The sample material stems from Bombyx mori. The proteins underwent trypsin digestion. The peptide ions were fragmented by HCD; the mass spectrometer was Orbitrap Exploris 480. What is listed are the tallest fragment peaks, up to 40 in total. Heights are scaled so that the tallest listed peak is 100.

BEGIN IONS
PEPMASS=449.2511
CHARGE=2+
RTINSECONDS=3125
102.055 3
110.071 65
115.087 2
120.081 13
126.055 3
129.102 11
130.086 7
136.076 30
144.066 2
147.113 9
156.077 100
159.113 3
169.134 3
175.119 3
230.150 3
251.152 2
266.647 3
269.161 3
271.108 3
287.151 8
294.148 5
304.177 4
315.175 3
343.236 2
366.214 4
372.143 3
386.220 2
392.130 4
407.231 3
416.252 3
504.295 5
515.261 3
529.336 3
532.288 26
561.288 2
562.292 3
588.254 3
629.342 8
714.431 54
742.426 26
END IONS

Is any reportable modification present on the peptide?
No, none to report.

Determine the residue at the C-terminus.
Histidine [H].

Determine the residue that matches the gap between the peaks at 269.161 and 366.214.
The distance between the peaks is 97.053, which fits the residue mass of proline (P), 97.053.

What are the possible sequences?
FRVEPLH 0.90

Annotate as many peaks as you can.
imm. E: 102.055
imm. H: 110.071
imm. F: 120.081
y1: 156.077
y2-H2O: 251.152
b4++: 266.647
y2: 269.161
b2-NH3: 287.151
b2: 304.177
b5++: 315.175
y3: 366.214
b3-NH3: 386.220
a4: 504.295
b4-NH3: 515.261
b4: 532.288
b5: 629.342
a6: 714.431
b6: 742.426